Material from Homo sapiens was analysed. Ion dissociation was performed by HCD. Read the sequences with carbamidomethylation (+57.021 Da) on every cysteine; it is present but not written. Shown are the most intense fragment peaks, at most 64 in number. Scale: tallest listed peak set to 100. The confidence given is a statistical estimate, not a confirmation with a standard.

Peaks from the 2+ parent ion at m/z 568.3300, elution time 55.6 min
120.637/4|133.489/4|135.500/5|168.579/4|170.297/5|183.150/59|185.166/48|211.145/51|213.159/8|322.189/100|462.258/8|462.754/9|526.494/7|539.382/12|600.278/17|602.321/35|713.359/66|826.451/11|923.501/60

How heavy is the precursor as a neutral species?
The value is 1134.645 Da, the product of (m/z − 1.00728) and 2.

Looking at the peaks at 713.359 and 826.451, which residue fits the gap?
Measured gap 113.092 versus residue mass 113.084: a match to leucine or isoleucine (L/I).

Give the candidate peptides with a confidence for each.
1) LVPLLYDFR [0.99]

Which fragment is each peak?
y2 322.189, y4 600.278, y5 713.359, y6 826.451, y7 923.501, y7^2+ 462.258, b2 213.159, a2 185.166, internal PL-28 183.150, internal PL 211.145, internal PLLYD 602.321

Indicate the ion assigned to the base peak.
The peak at m/z 322.189 belongs to y2, i.e. the last 2 residues (FR), charge 1+.

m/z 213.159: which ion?
The signal at m/z 213.159 corresponds to b2, namely the first 2 residues (LV), charge 1+.

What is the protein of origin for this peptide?
Histone-lysine N-methyltransferase SETDB1 (SETDB1, Q15047), residues 601 to 609.

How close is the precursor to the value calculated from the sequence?
Error +1.5 ppm vs. calculated m/z 568.3291.